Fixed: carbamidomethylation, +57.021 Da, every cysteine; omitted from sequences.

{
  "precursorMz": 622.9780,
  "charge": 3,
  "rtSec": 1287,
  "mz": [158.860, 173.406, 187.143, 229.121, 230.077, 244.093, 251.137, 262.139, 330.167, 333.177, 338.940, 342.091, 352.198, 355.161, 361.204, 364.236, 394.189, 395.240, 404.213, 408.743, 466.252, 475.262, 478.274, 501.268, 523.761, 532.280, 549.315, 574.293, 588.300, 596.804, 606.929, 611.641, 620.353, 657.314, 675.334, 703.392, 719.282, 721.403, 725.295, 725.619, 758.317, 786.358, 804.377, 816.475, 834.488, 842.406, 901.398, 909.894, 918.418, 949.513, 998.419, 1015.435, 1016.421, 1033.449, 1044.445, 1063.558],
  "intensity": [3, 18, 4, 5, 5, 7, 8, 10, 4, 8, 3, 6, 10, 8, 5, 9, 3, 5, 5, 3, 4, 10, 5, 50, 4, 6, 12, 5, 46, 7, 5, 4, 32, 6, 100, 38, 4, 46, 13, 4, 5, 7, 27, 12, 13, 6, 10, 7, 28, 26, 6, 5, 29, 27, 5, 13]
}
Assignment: ILHNAATLDNESSPAADK
Confidence: near certain, 99%
Modified residues: none
Precursor mass error: +0.1 ppm
Share of listed intensity explained: 86%
Cleavages seen: 14 of 17
Species: Ferrimicrobium acidiphilum
Neutral mass: 1865.912 Da
Residues the ladder does not order: I1-H3, D17-K18
Fragment assignments: 229.121 LD internal | 230.077 DN internal | 244.093 NE internal | 251.137 y5^2 | 262.139 y2 | 330.167 TLD internal | 333.177 y3 | 352.198 b7-H2O^2 | 355.161 PAAD internal | 361.204 b7^2 | 364.236 b3 | 404.213 y4 | 408.743 b8-H2O^2 | 466.252 b9-H2O^2 | 475.262 b9^2 | 478.274 b4 | 501.268 y5 | 523.761 b10-NH3^2 | 532.280 b10^2 | 549.315 b5 | 588.300 y6 | 596.804 b11^2 | 620.353 b6 | 657.314 y7-H2O | 675.334 y7 | 703.392 b7-H2O | 721.403 b7 | 786.358 y8-H2O | 804.377 y8 | 816.475 b8-H2O | 834.488 b8 | 901.398 y9-NH3 | 918.418 y9 | 949.513 b9 | 1015.435 y10-H2O | 1016.421 y10-NH3 | 1033.449 y10 | 1063.558 b10

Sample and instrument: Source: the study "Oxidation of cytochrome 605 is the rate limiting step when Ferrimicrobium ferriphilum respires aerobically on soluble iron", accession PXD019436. The material is from Ferrimicrobium acidiphilum DSM 19497. Experimental condition: strain: DSM 19497; material: cells. The enzyme used for digestion was trypsin. Instrument: Orbitrap Fusion (fragmentation by HCD).